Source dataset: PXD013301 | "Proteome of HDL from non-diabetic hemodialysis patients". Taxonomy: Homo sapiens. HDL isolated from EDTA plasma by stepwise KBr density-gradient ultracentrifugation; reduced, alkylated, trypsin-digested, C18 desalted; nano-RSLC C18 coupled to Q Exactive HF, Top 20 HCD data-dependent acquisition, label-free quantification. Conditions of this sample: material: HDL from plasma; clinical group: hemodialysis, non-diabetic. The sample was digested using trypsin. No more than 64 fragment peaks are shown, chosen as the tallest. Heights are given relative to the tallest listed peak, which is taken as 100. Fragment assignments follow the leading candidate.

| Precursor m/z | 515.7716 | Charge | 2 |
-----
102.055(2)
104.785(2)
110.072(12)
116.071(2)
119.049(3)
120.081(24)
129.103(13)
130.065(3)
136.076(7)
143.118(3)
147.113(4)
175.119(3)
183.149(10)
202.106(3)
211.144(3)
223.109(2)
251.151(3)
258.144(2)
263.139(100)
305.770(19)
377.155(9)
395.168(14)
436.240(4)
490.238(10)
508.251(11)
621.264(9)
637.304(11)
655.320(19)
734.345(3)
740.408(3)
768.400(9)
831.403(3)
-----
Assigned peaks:
| m/z | ion |
|---|---|
| 263.139 | y2 |
| 120.081 | imm F |
| 655.320 | b5 |
| 395.168 | b3 |
| 110.072 | imm H |
| 508.251 | b4 |
| 637.304 | b5-H2O |
| 490.238 | b4-H2O |
| 183.149 | internal-LP-CO |
| 768.400 | b6 |
| 377.155 | b3-H2O |
| 740.408 | a6 |
| 251.151 | internal-HL |
| 211.144 | internal-LP |
| 102.055 | a1 |
Peptide: EQHLFLPF
Reliability: 95%
Next best: none in contention
Modifications: none | Elemental formula: C51H71N11O12 | Calculated monoisotopic mass: 1029.5284 Da | Measured neutral mass: 1029.529 Da | Order not fixed by the main ion series: E1-H3, P7-F8